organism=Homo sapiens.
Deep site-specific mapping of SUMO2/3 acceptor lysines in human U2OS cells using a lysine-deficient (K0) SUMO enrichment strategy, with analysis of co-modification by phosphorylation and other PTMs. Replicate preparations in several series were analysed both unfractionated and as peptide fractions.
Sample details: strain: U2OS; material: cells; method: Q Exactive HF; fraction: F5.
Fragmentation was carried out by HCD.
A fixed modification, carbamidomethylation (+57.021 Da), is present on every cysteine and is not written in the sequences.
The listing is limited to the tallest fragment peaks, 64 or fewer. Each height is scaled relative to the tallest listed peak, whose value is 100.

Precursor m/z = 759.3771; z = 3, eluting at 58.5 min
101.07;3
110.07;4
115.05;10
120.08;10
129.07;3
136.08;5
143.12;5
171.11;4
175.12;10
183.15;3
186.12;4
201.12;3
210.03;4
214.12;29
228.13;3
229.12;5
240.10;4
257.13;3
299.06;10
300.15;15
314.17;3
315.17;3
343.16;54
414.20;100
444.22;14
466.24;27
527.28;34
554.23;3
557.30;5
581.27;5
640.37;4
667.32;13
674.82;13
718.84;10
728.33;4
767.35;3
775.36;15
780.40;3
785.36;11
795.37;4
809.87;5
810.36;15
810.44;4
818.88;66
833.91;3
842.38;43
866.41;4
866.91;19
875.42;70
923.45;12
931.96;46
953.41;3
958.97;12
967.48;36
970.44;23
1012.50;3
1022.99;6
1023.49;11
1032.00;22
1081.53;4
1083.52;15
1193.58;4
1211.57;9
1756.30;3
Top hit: [+43.0058]-AVEALISNSHQLQGGFDGYAR - 99%
Modified residues: carbamylation on the N-terminus
Chemical formula: C98H150N30O33
Precursor mass error: +5.0 ppm
Matched intensity: 89%
Bond coverage: 17 of 20
Species: Homo sapiens
Observed mass: 2275.109 Da
Assigned peaks:
101.07;3 = imm(Q)
110.07;4 = imm(H)
115.05;10 = b1
120.08;10 = imm(F)
129.07;3 = ?
136.08;5 = imm(Y)
143.12;5 = ?
171.11;4 = ?
175.12;10 = y1
183.15;3 = ?
186.12;4 = a2
201.12;3 = internal IS
210.03;4 = ?
214.12;29 = b2
228.13;3 = ?
229.12;5 = internal VE
240.10;4 = ?
257.13;3 = ?
299.06;10 = ?
300.15;15 = internal VEA
314.17;3 = internal EAL
315.17;3 = a3
343.16;54 = b3
414.20;100 = b4
444.22;14 = ?
466.24;27 = y4
527.28;34 = b5
554.23;3 = ?
557.30;5 = ?
581.27;5 = y5
640.37;4 = b6
667.32;13 = ?
674.82;13 = y12(2+)
718.84;10 = ?
728.33;4 = y6
767.35;3 = y7-H2O
775.36;15 = y14(2+)
780.40;3 = ?
785.36;11 = y7
795.37;4 = ?
809.87;5 = y15-H2O(2+)
810.36;15 = y15-NH3(2+)
810.44;4 = ?
818.88;66 = y15(2+)
833.91;3 = ?
842.38;43 = y8
866.41;4 = y16-H2O(2+)
866.91;19 = y16-NH3(2+)
875.42;70 = y16(2+)
923.45;12 = y17-NH3(2+)
931.96;46 = y17(2+)
953.41;3 = y9-NH3
958.97;12 = y18-NH3(2+)
967.48;36 = y18(2+)
970.44;23 = y9
1012.50;3 = ?
1022.99;6 = y19-H2O(2+)
1023.49;11 = y19-NH3(2+)
1032.00;22 = y19(2+)
1081.53;4 = y20(2+)
1083.52;15 = y10
1193.58;4 = b11
1211.57;9 = y11
1756.30;3 = ?